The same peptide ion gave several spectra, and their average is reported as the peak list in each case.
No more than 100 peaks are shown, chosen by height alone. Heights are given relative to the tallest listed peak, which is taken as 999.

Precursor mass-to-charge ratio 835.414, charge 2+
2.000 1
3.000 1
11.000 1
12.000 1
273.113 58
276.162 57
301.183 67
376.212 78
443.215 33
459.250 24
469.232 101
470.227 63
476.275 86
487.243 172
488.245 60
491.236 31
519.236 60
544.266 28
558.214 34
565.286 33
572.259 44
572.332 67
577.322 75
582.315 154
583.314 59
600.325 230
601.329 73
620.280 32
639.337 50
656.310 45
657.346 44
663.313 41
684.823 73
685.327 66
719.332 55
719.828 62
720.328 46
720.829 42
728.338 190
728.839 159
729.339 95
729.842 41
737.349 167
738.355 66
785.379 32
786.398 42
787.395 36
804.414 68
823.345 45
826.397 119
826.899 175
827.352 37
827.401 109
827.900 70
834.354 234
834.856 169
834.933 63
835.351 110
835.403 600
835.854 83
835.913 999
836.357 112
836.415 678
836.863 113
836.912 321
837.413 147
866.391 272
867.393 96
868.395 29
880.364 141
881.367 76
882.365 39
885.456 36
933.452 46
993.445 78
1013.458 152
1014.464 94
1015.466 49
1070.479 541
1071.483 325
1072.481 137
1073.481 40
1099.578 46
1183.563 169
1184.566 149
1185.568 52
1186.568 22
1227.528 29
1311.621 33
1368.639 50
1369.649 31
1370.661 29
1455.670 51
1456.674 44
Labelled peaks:
* 276.162 = y2
* 476.275 = y4
* 577.322 = y5
* 737.349 = y6
* 866.391 = y7
* 1013.458 = y8
* 1070.479 = y9
* 1183.563 = y10
* 1311.621 = y11
* 656.310 = y11++
* 1368.639 = y12
* 684.823 = y12++
* 1455.670 = y13
* 728.338 = y13++
* 487.243 = b5
* 600.325 = b6
* 657.346 = b7
* 804.414 = b8
* 933.452 = b9
* 459.250 = y4-NH3
* 719.332 = y6-H2O
* 719.828 = y13-NH3++
* 469.232 = b5-H2O
* 582.315 = b6-H2O
* 639.337 = b7-H2O
* 786.398 = b8-H2O
* 572.332 = a6
* 826.397 = p-H2O++
* 835.403 = p++
* 273.113 = int(SGQ)
* 470.227 = b5-H2O 13C
* 488.245 = b5 13C
* 583.314 = b6-H2O 13C
* 601.329 = b6 13C
* 685.327 = y12++ 13C
* 720.328 = y13-NH3++ 13C
* 720.829 = y13-NH3++ 13C2
* 728.839 = y13++ 13C
* 729.339 = y13++ 13C2
* 729.842 = y13++ 13C3
* 738.355 = y6 13C
* 787.395 = b8-H2O 13C
* 826.899 = p-H2O++ 13C
* 827.401 = p-H2O++ 13C2
* 827.900 = p-H2O++ 13C3
* 835.913 = p++ 13C
* 836.415 = p++ 13C2
* 836.912 = p++ 13C3
* 867.393 = y7 13C
* 868.395 = y7 13C2
* 1014.464 = y8 13C
* 1015.466 = y8 13C2
* 1071.483 = y9 13C
* 1072.481 = y9 13C2
* 1073.481 = y9 13C3
* 1184.566 = y10 13C
* 1185.568 = y10 13C2
* 1186.568 = y10 13C3
* 1369.649 = y12 13C
* 1370.661 = y12 13C2
* 1456.674 = y13 13C
Possible identities:
- TLSGQLGFEC[Carbamidomethyl]TSITR [near certain]
Mods: carbamidomethylation on C10; Formula: C70H116N20O25S; Calculated mass: 1668.8141 Da; Share of listed intensity explained: 80%; Bonds covered: 11 of 14; Order taken from the database: T1-L2, S12-I13, T14-R15

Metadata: Sample origin: Zea mays. MS/MS fragmentation: CID.